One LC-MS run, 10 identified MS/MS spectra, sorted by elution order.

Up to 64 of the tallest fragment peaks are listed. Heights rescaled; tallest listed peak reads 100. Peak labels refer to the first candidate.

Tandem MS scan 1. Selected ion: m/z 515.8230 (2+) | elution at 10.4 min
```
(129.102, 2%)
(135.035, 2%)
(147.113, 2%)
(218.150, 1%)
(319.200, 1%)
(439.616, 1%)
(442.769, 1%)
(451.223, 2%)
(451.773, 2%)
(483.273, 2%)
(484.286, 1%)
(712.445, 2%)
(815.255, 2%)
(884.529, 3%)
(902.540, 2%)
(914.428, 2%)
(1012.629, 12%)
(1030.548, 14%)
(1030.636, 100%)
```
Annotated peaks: y1 +K (147.113), y2 +A (218.150), y3 +T (319.200), y8 (902.540), y8^2 (451.773), b6 (712.445), b8 +TA (884.529), b8^2 (442.769), y1-H2O (129.102), precursor (1030.636)
Proposed sequence: KTNVIRTAK
P(correct): 0.90

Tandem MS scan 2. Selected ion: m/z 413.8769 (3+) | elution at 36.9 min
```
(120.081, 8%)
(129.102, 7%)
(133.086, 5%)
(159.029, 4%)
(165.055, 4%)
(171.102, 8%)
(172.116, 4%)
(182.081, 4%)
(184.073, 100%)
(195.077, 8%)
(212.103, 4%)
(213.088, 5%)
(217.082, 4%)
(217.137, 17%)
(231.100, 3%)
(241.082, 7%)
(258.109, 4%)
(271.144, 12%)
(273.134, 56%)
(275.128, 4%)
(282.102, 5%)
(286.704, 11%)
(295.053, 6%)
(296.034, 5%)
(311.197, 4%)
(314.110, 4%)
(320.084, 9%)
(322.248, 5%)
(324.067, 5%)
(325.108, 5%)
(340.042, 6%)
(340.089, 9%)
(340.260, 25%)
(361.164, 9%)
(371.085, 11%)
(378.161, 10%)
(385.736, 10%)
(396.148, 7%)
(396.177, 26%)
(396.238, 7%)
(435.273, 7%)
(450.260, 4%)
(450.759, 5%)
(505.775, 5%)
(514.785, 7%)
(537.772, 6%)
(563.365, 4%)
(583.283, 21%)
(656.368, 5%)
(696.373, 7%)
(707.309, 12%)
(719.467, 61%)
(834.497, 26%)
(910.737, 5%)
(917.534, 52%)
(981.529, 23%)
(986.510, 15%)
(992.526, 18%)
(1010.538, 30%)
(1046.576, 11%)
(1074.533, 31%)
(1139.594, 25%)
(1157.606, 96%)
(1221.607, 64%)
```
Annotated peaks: y3 +LRF (435.273), y4 +K (563.365), y5 +R (719.467), y6 +D (834.497), y7 +M(ox) (981.529), b8 (1074.533), b8^2 (537.772), y7-CH4SO (917.534), y8-CH4SO (1046.576), b2-H2O (241.082), b8-CH4SO (1010.538), a2 (231.100), imm(F) (120.081)
Proposed sequence: EEM(ox)DRKLRF
P(correct): 0.99

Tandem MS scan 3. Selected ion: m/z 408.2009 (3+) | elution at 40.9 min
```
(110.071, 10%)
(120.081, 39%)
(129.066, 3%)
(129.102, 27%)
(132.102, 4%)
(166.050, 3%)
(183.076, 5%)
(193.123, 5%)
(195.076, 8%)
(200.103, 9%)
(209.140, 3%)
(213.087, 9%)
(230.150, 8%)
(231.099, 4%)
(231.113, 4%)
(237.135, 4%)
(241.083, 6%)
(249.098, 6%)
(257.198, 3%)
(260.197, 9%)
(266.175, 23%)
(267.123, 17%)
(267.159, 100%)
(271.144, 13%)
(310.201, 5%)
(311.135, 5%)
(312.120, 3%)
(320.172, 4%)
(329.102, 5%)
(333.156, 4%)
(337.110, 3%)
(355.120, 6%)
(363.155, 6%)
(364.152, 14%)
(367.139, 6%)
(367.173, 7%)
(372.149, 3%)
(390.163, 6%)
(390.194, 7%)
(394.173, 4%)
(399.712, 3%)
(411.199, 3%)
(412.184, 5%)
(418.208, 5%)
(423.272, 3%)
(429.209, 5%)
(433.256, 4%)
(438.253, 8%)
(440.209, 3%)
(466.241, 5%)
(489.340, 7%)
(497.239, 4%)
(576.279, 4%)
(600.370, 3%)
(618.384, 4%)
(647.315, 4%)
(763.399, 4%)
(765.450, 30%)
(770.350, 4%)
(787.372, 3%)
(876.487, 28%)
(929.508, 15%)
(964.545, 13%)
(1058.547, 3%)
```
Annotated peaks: y3 +HVY (418.208), y5 +TQ (647.315), b4 (429.209), b5 +F (576.279), b4-H2O (411.199), b4-NH3 (412.184), b7-H2O (787.372), a2 (230.150), imm(H) (110.071), imm(F) (120.081)
Proposed sequence: KENGFTQHVY
P(correct): 0.90
Further peaks fit a co-eluting peptide: EEAQFETKKL, 3+, precursor 408.22. Ions: y1 (132.102), y2 (260.197), y4 (489.340), y5 (618.384), y6 (765.450), y8 (964.545)

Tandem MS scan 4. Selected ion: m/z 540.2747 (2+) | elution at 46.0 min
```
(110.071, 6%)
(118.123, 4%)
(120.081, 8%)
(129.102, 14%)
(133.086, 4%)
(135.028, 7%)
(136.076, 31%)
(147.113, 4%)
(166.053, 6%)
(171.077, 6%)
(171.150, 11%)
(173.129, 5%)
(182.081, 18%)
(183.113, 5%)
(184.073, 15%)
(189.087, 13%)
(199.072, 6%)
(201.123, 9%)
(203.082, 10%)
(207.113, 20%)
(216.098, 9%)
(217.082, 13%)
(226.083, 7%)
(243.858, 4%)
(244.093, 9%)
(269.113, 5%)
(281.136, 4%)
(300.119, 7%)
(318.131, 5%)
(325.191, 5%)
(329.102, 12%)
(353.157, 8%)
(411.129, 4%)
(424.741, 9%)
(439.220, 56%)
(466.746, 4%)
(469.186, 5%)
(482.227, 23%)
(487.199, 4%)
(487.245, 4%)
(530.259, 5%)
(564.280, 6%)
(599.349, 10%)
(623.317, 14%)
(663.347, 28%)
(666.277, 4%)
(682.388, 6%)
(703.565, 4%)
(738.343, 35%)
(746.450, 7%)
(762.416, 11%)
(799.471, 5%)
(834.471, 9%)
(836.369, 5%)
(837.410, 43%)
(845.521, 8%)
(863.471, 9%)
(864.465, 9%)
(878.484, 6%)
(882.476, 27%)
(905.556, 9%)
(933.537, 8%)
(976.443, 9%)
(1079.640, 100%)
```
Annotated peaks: y4 (564.280), y5 +V (663.347), y6 +V (762.416), y7 +T (863.471), b2 +SE (217.082), b3 +T (318.131), y5-CH4SO (599.349), y7-CH4SO (799.471), b2-H2O (199.072), b3-H2O (300.119), a2 (189.087)
Proposed sequence: SETVVERM(ox)L
P(correct): 0.90

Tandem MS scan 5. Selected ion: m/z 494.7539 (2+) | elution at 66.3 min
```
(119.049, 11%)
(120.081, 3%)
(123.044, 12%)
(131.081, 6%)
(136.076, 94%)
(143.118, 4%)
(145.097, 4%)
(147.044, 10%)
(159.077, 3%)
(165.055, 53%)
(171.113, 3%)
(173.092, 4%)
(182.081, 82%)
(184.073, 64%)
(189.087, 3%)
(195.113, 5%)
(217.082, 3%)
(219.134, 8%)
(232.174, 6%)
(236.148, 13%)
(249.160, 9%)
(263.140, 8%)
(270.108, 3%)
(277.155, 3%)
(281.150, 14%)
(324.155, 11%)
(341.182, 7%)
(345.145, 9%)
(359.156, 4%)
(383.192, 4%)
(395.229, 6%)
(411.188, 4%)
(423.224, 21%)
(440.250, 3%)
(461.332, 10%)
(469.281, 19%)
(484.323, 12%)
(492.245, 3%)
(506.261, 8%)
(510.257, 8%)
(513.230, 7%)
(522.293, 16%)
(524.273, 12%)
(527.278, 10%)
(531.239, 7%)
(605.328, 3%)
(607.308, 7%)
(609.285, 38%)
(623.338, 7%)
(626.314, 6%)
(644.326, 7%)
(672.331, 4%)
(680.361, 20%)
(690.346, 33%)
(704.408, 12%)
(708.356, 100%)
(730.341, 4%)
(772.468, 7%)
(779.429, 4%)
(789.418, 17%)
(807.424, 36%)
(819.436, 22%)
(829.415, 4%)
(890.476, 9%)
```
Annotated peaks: y1 +Y (182.081), y2 +V (281.150), b4 (383.192), b6 +PE (609.285), b7 +V (708.356), b8 +V (807.424), y2-H2O (263.140), b7-H2O (690.346), b8-H2O (789.418), a2 (171.113), a7 (680.361), a8 (779.429), int. PP (195.113), int. PPE (324.155), int. SPPE (411.188), int. PPEV (423.224), int. PPEVV (522.293), int. PSPPEV (607.308), imm(Y) (136.076)
Proposed sequence: TPSPPEVVY
P(correct): 0.90
Alternatives: SEKISYVY (prob. 0.05)
The fragments do not clearly separate these candidates.
Further peaks fit a co-eluting peptide: VADGYPVRL, 2+, precursor 495.27. Ions: y4 (484.323), y6 (704.408), y7 (819.436), y8 (890.476)

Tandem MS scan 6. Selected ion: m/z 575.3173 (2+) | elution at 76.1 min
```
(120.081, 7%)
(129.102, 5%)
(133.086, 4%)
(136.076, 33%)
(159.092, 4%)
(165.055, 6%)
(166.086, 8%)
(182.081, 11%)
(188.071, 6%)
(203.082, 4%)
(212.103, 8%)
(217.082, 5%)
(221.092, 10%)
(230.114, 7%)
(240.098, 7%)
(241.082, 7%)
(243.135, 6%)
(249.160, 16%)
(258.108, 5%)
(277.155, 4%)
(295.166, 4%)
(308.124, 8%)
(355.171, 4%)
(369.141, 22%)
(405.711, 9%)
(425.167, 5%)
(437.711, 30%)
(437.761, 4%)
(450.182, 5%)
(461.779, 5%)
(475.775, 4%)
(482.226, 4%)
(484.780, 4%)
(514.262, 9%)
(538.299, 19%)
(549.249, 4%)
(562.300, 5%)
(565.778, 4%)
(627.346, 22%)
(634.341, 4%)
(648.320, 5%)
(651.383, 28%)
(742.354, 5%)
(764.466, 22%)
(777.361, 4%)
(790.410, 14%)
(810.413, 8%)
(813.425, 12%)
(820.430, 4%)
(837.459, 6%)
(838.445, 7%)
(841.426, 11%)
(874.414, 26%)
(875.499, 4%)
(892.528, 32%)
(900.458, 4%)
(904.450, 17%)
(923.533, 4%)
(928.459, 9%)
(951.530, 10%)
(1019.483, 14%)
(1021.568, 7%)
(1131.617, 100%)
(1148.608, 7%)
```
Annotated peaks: y1 +Y (182.081), y2 +L (295.166), y4 +RS (538.299), y5 +I (651.383), y6 +L (764.466), y7 +Q (892.528), y8 +E (1021.568), b2 +QE (258.108), b8^2 (484.780), y2-H2O (277.155), y7-NH3 (875.499), y7-H2O^2 (437.761), b2-H2O (240.098), b2-NH3 (241.082), b3-NH3 (369.141), b4-NH3 (482.226), b7-H2O (837.459), b7-NH3 (838.445), b8-NH3 (951.530), b8-H2O^2 (475.775), a2 (230.114), imm(Y) (136.076)
Proposed sequence: QEQLIRSLY
P(correct): 0.99

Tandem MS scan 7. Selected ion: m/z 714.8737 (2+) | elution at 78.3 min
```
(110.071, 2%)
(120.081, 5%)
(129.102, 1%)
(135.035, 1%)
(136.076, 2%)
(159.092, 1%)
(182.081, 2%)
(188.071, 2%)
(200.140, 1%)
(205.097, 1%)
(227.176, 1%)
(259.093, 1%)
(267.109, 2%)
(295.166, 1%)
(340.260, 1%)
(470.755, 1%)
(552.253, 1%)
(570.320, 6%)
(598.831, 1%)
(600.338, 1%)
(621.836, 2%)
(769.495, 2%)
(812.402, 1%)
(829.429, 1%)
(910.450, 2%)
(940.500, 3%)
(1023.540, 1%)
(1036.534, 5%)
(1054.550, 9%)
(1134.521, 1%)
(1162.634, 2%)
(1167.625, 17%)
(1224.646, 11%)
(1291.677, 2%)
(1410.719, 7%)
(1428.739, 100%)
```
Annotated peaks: y1 +W (205.097), y9 (1162.634), y10 +E (1291.677), b2 +HE (267.109), b4 +ER (552.253), b6 +FL (812.402), b7 +K (940.500), b7^2 (470.755), b8 +N (1054.550), b9 +I (1167.625), b10 +G (1224.646), b8-H2O (1036.534), precursor (1428.739), imm(H) (110.071), imm(F) (120.081), imm(W) (159.092)
Proposed sequence: HEERFLKNIGW
P(correct): 0.99

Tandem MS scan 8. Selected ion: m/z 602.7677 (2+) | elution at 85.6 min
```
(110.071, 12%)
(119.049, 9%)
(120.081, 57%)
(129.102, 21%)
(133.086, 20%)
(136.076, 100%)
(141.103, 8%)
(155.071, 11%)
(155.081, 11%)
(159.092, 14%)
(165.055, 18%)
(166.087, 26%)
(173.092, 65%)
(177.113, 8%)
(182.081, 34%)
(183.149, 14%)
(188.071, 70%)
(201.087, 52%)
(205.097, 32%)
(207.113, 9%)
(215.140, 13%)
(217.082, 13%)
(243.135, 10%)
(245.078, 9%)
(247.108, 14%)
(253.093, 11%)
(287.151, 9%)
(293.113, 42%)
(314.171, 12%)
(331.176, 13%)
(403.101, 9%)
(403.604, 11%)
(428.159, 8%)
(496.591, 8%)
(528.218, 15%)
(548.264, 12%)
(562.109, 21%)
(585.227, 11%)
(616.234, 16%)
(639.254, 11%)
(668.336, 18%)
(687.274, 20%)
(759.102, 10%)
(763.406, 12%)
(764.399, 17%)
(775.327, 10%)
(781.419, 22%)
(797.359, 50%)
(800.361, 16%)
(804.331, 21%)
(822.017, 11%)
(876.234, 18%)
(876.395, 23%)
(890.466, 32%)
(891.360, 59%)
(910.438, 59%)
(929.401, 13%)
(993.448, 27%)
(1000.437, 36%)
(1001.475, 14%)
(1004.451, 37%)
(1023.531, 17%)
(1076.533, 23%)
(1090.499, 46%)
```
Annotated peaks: y1 +W (205.097), y4 +HDA (528.218), y6 +FE (804.331), y7 +S (891.360), y8 +L (1004.451), b2 +AE (201.087), b3 +L (314.171), b8 (929.401), b9 +A (1000.437), y5-H2O (639.254), a2 (173.092), imm(H) (110.071), imm(F) (120.081), imm(W) (159.092)
Proposed sequence: AELSFEHDAW
P(correct): 0.99

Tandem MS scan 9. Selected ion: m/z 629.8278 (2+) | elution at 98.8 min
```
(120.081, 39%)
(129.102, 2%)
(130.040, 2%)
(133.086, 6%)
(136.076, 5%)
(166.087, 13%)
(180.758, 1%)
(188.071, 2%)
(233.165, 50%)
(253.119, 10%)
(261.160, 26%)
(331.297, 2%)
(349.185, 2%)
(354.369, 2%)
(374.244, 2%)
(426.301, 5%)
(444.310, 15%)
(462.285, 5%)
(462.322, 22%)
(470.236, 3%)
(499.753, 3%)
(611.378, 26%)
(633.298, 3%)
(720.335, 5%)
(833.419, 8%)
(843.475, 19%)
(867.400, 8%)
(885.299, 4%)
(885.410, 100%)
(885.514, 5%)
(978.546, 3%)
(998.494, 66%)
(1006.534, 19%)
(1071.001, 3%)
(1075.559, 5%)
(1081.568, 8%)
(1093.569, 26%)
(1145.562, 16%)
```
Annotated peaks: y1 +F (166.087), y2 +S (253.119), y7 (885.410), y8 +L (998.494), y8^2 (499.753), y9 +F (1145.562), b2 +LF (261.160), b3 +L (374.244), b7 (843.475), b8 +Y (1006.534), b9 +S (1093.569), y7-H2O (867.400), b9-H2O (1075.559), a2 (233.165), a8 (978.546), int. PRTD (470.236), int. PRTDY (633.298), int. PRTDYS (720.335), imm(F) (120.081), imm(Y) (136.076)
Proposed sequence: LFLPRTDYSF
P(correct): 0.99

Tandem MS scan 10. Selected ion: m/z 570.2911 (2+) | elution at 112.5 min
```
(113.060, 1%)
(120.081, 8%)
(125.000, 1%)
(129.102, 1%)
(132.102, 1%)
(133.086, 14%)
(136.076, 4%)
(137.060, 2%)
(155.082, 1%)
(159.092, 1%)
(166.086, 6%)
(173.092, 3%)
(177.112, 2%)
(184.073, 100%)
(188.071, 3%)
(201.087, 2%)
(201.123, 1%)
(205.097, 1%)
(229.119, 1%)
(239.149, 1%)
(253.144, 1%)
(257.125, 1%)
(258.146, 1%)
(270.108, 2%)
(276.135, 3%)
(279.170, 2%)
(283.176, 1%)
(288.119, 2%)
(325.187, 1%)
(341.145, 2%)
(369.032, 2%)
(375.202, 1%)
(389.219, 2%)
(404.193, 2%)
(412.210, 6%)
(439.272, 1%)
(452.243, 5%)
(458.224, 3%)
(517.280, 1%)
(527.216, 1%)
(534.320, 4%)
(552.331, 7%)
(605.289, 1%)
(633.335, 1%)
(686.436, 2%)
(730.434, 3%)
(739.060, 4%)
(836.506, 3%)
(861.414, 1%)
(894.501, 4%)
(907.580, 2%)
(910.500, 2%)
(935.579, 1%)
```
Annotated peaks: y1 +F (166.086), y2 +L (279.170), b2 +AE (201.087), b3 +S (288.119), b5 +AV (458.224), b6 +F (605.289), b8 +QQ (861.414), y3-H2O (389.219), y4-H2O (517.280), b3-H2O (270.108), b4-H2O (341.145), a2 (173.092), imm(F) (120.081)
Proposed sequence: AESAVFQQLF
P(correct): 0.90

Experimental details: Sampled organism(s): Homo sapiens. Sample conditions: material: primary tumor tissue (sigmoid colon); clinical group: colon adenocarcinoma; extract: HLA class I peptides (W6/32 immunoprecipitation). The peptides went into the measurement without being digested by a protease. Measured on Orbitrap Ascend.